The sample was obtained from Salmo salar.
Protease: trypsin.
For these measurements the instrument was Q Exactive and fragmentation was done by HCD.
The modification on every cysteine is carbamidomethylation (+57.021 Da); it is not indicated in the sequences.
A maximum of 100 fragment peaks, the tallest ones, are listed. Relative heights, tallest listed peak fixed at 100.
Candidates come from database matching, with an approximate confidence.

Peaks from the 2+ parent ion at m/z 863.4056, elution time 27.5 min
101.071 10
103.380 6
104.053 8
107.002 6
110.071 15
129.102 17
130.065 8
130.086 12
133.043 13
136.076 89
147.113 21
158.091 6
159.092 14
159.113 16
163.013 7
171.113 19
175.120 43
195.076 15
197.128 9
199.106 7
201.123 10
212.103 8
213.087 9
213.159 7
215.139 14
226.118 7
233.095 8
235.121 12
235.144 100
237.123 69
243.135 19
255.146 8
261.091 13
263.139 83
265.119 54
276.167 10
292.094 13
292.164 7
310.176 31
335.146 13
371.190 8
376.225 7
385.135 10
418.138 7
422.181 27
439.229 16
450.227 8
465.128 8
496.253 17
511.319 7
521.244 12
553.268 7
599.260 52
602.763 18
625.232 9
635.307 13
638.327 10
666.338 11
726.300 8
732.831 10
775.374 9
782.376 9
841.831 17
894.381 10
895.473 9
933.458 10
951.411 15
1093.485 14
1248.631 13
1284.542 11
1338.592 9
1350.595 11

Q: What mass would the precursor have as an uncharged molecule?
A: (m/z − 1.00728) × 2 = 1724.797 Da.

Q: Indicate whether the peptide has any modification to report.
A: None.

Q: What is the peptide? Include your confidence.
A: YVIEQCTGHAAWYK [99%]

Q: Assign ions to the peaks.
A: 147.11 is y1, 310.18 is y2, 496.25 is y3, 638.33 is y5, 775.37 is y6, 933.46 is y8, 1093.49 is y9, 1350.60 is y11, 263.14 is b2, 376.23 is b3, 951.41 is b8, 129.10 is y1-18, 130.09 is y1-17, 292.16 is y2-18, 602.76 is y10-17^2+, 235.14 is a2, 371.19 is internal IEQ, 418.14 is internal EQC, 101.07 is Q immonium, 110.07 is H immonium, 133.04 is C(cam) immonium, 136.08 is Y immonium, 159.09 is W immonium

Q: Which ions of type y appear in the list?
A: y1, y2, y3, y5, y6, y8, y9 and y11.

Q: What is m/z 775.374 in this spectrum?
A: m/z 775.374 is y6: the last 6 residues (HAAWYK), charge 1+.